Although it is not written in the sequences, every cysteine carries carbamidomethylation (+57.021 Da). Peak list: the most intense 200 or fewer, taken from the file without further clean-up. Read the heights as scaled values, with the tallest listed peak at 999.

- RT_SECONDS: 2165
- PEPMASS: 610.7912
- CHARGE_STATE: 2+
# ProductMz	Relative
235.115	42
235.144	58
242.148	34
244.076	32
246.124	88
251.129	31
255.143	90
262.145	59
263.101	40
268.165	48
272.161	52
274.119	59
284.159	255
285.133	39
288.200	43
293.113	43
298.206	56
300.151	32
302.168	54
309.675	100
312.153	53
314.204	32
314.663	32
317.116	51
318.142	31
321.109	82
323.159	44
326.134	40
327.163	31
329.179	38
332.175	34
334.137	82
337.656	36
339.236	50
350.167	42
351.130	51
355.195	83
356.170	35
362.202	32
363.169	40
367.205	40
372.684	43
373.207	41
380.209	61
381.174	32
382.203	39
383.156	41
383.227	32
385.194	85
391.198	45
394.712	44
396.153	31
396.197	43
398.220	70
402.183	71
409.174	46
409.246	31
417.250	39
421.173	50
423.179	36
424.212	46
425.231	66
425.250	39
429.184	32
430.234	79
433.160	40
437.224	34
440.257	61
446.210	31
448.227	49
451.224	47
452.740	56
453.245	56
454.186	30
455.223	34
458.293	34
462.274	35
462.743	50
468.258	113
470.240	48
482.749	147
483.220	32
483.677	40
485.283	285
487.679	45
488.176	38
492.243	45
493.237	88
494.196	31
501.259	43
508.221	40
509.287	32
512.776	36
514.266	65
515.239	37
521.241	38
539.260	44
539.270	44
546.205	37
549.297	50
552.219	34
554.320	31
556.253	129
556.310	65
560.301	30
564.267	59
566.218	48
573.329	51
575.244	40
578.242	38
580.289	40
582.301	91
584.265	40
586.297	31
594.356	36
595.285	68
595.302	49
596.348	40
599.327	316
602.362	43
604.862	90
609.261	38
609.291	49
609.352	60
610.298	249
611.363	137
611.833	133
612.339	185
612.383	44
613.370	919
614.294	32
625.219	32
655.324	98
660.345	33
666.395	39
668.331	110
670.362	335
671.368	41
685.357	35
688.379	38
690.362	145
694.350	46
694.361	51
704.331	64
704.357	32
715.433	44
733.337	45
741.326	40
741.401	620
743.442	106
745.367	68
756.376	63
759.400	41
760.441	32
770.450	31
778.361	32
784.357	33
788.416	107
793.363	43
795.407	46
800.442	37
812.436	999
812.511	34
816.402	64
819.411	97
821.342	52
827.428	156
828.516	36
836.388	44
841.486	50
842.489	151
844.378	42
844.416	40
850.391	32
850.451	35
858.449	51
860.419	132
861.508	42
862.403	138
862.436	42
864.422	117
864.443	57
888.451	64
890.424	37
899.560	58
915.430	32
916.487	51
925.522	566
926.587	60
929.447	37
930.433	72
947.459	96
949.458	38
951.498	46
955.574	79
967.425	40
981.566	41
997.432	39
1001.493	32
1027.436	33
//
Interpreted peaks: y2 = 288.200 | y3 = 417.250 | y5 = 690.362 | y6 = 819.411 | y7 = 947.459 | b2 = 274.119 | b3 = 402.183 | y7-H2O = 929.447 | y7-NH3 = 930.433 | a2 = 246.124
Putative peptide: CLQECLELR (high, 90%)
Elemental formula: C49H85N15O17S2; Calculated monoisotopic mass: 1219.5689 Da; Precursor mass error: -0.9 ppm; Share of listed intensity explained: 5%; Bonds covered: 5 of 8; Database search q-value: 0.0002; Taxon: Arabidopsis thaliana

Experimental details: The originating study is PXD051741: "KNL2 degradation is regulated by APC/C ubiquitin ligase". The sample was obtained from Arabidopsis thaliana. Sample details: extract: IgG bead affinity purification, in-gel tryptic digest. The protein sample was treated with trypsin for digestion. The spectra were recorded on maXis.